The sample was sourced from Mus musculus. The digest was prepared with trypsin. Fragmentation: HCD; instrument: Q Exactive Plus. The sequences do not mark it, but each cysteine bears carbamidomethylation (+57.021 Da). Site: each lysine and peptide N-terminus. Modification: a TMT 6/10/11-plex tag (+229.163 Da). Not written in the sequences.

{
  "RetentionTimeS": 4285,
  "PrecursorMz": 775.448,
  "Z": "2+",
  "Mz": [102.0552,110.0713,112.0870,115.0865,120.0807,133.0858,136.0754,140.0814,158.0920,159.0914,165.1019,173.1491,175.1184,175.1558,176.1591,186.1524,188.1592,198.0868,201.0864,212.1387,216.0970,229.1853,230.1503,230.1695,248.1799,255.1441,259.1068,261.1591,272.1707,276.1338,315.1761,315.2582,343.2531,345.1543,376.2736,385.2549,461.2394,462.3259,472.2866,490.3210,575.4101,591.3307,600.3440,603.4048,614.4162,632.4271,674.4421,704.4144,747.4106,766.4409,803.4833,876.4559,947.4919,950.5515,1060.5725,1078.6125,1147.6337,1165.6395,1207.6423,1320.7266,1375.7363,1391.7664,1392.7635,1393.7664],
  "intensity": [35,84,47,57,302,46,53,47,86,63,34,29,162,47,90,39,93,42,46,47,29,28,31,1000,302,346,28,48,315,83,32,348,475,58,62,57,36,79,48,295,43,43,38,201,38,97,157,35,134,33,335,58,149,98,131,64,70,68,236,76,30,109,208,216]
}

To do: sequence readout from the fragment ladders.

The precursor, m/z 775.448 with charge state 2+, has neutral mass 1548.881 Da.

y ladder from the C-terminus, baseline water + proton = 19.018:
y1 175.1184: +156.1006 = R
y2 272.1707: +97.0523 = P
y3 385.2549: +113.0842 = L/I
y4 472.2866: +87.0317 = S
y5 600.3440: +128.0574 = Q
y6 747.4106: +147.0666 = F
y7 876.4559: +129.0453 = E
y8 947.4919: +71.0360 = A
y9 1060.5725: +113.0806 = L/I
y10 1207.6423: +147.0698 = F
Delta (MH+ - last y): 342.25 = L/I with the terminal +229.16

In the b series, reading runs from the N-terminus and begins at a proton (1.007):
b1 343.2531: +342.2458 = L/I with the terminal +229.16
b2 490.3210: +147.0679 = F
b3 603.4048: +113.0838 = L/I
b4 674.4421: +71.0373 = A
b5 803.4833: +129.0412 = E
b6 950.5515: +147.0682 = F
b7 1078.6125: +128.0610 = Q
b8 1165.6395: +87.0270 = S
From: last b ion; to: whole peptide (MH+ - H2O); difference: 366.24 = an open gap

The spectrum is assigned to LFLAEFQSIPR, calculated mass 1548.887 Da. The mass differences alone cannot distinguish L from I.

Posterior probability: 99%
Peak identities:
  102.0552 imm E
  112.0870 imm R-NH3
  120.0807 imm F
  158.0920 y1-NH3
  175.1184 y1
  198.0868 int. QS-H2O
  201.0864 int. AE
  216.0970 int. QS
  230.1695 whole tag
  255.1441 y2-NH3
  261.1591 int. FL
  272.1707 y2
  276.1338 int. FQ
  315.2582 a1
  343.2531 b1
  385.2549 y3
  461.2394 int. FLAE
  462.3259 a2
  472.2866 y4
  490.3210 b2
  575.4101 a3
  600.3440 y5
  603.4048 b3
  674.4421 b4
  747.4106 y6
  766.4409 parent-H2O^2
  803.4833 b5
  876.4559 y7
  947.4919 y8
  950.5515 b6
  1060.5725 y9
  1078.6125 b7
  1147.6337 b8-H2O
  1165.6395 b8
  1207.6423 y10